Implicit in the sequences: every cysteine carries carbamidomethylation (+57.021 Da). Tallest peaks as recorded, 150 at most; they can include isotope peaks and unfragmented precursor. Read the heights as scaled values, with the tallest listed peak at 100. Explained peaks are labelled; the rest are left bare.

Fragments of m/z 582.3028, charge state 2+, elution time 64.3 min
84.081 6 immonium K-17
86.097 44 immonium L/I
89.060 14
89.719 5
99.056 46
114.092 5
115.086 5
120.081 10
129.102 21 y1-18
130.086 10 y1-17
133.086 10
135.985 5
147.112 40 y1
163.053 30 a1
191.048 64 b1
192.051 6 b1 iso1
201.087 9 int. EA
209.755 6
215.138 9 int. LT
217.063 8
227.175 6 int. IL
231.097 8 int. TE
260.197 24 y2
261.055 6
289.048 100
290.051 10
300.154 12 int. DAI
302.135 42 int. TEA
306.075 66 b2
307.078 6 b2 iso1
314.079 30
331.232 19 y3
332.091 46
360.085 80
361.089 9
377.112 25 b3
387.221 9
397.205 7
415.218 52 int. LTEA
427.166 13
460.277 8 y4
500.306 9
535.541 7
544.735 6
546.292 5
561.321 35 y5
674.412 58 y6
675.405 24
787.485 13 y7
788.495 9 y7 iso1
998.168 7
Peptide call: (+43.01)-M(+15.99)DAILTEAIK (high)
Matched intensity: 56%
Bond coverage: 9 of 9

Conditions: The sample originates from Homo sapiens. The digest was prepared with trypsin. The peptide ions were fragmented by HCD.